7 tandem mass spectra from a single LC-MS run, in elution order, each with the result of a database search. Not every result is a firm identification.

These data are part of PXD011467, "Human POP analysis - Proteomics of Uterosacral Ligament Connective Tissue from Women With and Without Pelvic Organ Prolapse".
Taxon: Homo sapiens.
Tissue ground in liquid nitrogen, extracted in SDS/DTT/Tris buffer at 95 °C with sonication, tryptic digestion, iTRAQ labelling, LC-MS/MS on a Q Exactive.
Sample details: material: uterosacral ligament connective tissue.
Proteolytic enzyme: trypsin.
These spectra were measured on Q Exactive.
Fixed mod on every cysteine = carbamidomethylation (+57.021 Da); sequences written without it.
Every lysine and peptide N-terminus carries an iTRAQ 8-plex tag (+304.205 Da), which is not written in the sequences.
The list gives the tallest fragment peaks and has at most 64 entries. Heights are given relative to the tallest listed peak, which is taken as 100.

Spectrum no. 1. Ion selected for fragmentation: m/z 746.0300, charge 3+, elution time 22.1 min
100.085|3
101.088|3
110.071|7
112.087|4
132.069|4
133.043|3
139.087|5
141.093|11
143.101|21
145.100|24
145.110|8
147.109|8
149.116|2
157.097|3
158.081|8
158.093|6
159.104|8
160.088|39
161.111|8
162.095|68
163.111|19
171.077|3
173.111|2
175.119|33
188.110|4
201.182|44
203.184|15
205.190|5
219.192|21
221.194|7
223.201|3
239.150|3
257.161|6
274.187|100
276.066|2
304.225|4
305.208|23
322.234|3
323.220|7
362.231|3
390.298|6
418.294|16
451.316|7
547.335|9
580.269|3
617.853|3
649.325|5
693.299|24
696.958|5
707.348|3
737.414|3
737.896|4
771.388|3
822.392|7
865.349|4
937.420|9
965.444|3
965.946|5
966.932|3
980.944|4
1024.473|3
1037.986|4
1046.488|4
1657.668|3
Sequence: IECDDKGDGSCDVR isolated at M+2
Confidence in the match: near certain
Calculated mass: 2233.0565 Da | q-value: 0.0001
Annotated peaks: imm. R-NH3 112.087, imm. C(cam) 133.043, y1-NH3 158.093, y1 175.119, y2-NH3 257.161, y2 274.187, a1 390.298, b1 418.294, b2 547.335, y9++ 649.325, y6 693.299, b8++ 771.388, b4 822.392, y8 865.349, b5 937.420, b12++ 980.944

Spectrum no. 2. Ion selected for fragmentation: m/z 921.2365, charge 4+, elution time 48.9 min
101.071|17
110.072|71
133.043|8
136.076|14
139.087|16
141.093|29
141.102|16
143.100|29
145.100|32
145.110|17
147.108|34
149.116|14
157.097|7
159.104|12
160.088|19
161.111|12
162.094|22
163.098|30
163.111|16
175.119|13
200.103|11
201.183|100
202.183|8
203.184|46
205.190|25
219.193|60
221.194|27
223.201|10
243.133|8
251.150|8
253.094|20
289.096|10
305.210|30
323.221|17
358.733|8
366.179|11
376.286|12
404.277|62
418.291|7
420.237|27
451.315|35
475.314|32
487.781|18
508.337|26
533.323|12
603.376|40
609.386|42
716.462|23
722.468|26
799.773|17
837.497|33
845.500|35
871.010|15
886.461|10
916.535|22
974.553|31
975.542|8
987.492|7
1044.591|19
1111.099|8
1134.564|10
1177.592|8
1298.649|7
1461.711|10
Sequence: VAQLEAQCQEPCKDTVQ(deam)IHDITGK
Confidence in the match: likely
Alternative assignments: VAQLEAQCQEPCKDTVQIHDITGK isolated at M+1 (long shot)
Annotated peaks for the leading candidate: imm. Q 101.071, imm. H 110.072, imm. C(cam) 133.043, tag ion 305.210, a1 376.286, b1 404.277, y1 451.315, b2 475.314, y6++ 487.781, y2 508.337, b3 603.376, y3 609.386, b4 716.462, y4 722.468, y5 837.497, b5 845.500, b6 916.535, y6 974.553, b20+++ 987.492, b7 1044.591, y14++ 1111.099, b10 1461.711

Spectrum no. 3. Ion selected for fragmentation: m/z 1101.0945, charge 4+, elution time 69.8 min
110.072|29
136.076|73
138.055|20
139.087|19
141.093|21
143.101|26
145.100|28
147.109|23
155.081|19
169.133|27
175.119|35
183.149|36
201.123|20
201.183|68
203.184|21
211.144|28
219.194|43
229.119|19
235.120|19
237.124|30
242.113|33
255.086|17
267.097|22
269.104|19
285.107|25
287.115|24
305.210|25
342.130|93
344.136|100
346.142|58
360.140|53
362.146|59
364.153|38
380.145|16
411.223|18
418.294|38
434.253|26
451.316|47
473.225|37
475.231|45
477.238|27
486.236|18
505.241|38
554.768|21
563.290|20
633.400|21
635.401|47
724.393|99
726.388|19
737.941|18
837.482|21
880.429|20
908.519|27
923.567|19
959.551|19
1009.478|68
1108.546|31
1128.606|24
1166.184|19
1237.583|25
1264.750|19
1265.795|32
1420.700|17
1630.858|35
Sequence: EEGPYEVEVTYDGVPVPGSPFPLEAVAPTKPSK isolated at M+3
Confidence in the match: very likely
Calculated mass: 4397.3451 Da | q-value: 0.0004
Annotated peaks: imm. Y 136.076, internal PGS 242.113, tag ion 305.210, internal TYD 380.145, internal PLEA 411.223, b1 434.253, y1 451.316, b2 563.290, y6++ 633.400, y3 635.401, b5 880.429, y12++ 923.567, b6 1009.478, b7 1108.546, y17++ 1166.184, b8 1237.583, y6 1265.795

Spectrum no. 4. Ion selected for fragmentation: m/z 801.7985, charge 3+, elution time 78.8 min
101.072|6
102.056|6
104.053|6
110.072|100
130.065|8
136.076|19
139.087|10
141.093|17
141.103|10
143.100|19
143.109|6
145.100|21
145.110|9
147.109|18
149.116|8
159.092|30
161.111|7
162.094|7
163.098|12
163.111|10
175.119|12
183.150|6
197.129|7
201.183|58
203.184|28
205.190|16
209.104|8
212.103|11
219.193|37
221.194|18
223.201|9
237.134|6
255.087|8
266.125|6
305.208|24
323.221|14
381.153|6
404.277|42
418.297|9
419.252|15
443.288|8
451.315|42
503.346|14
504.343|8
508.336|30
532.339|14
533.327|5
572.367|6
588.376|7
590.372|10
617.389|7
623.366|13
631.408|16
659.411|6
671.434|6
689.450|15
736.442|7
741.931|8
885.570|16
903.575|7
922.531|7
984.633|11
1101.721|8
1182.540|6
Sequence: VVSVLTVVHQDWLN(deam)GK
Confidence in the match: near certain
Calculated mass: 2402.3783 Da | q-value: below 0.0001
Annotated peaks: imm. Q 101.072, imm. H 110.072, imm. W 159.092, tag ion 305.208, b1 404.277, y1 451.315, b2 503.346, y2 508.336, b3-H2O 572.367, b3 590.372, y3 623.366, b4-H2O 671.434, b4 689.450, y4 736.442, b6-H2O 885.570, b6 903.575, y5 922.531, b7-H2O 984.633, b8 1101.721

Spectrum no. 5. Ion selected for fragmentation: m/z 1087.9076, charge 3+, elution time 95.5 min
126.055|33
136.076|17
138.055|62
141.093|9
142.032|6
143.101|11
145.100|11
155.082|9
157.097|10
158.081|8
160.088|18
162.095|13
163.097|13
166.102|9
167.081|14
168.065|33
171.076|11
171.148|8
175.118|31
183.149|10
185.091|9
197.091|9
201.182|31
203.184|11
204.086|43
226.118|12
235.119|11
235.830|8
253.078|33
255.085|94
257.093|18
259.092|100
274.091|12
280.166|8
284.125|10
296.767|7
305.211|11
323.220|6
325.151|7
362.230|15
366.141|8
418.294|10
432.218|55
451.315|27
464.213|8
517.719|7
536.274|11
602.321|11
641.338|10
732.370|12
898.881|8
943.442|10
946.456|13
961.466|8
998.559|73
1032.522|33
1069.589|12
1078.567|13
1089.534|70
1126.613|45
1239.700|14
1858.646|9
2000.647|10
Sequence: GPSGEAGTAGPP(ox)GTP(ox)GPQGLLGAP(ox)GILGLP(ox)GSR
Confidence in the match: long shot
Annotated peaks: y3++ 160.088, y1 175.118, internal AGP 226.118, tag ion 305.211, b1 362.230, y4 432.218, y6 602.321, b5 732.370, b8 961.466, y10 998.559, b9 1032.522, y11 1069.589, y23-NH3++ 1078.567, b10 1089.534, y12 1126.613, y13 1239.700

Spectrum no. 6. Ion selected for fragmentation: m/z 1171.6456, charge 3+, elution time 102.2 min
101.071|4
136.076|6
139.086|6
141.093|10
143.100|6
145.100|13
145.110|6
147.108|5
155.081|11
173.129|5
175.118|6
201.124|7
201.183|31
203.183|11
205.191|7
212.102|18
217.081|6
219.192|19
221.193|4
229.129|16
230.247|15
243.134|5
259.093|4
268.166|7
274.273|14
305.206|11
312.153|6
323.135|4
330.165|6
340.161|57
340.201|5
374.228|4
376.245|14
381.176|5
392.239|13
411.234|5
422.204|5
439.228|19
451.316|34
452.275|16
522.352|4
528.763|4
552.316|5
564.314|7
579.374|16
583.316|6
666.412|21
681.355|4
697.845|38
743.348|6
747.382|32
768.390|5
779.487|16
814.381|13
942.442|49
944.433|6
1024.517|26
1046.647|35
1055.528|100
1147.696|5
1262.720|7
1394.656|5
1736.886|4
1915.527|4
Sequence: FMCAQLPNQVLESISIIDTPGILSGAK isolated at M+2
Confidence in the match: near certain
Calculated mass: 3509.9087 Da | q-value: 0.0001
Annotated peaks: imm. Q 101.071, internal PGI 268.166, internal LES-H2O 312.153, internal LES 330.165, internal PNQ 340.161, internal PNQV 439.228, y1 451.316, b1 452.275, y2 522.352, y3 579.374, b2 583.316, y4 666.412, internal PNQVLE 681.355, b3 743.348, y5 779.487, b4 814.381, b5 942.442, y8 1046.647, b6 1055.528, y9 1147.696, y10 1262.720

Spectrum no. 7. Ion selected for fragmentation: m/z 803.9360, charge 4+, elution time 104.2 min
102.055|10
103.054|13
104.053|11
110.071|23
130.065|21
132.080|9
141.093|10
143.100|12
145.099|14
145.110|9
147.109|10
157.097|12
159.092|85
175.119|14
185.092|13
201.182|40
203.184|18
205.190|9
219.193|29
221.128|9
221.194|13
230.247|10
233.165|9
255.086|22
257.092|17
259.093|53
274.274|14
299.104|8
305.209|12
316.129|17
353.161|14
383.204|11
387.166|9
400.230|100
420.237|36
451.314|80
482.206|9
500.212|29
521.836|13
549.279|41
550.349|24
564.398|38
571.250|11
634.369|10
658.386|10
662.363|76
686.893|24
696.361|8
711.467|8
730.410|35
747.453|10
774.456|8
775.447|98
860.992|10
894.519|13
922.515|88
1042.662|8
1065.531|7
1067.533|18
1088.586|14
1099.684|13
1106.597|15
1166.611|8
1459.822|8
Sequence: DELLFPSWEALFSGSEGPLKPGAR isolated at M+1
Confidence in the match: near certain
Calculated mass: 3210.7175 Da | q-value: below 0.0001
Annotated peaks: imm. E 102.055, internal PS-CO 157.097, imm. W 159.092, y1 175.119, internal PS 185.092, tag ion 305.209, internal WE 316.129, y4-NH3 383.204, internal WEA 387.166, y4 400.230, b1 420.237, internal PSWE 500.212, y7++ 521.836, b2 549.279, y8++ 550.349, internal PSWEA 571.250, a3 634.369, y10++ 658.386, b3 662.363, y11++ 686.893, y12++ 730.410, a4 747.453, b4 775.447, a5 894.519, b5 922.515, y7 1042.662, b7-H2O 1088.586, y8 1099.684, b7 1106.597, y12 1459.822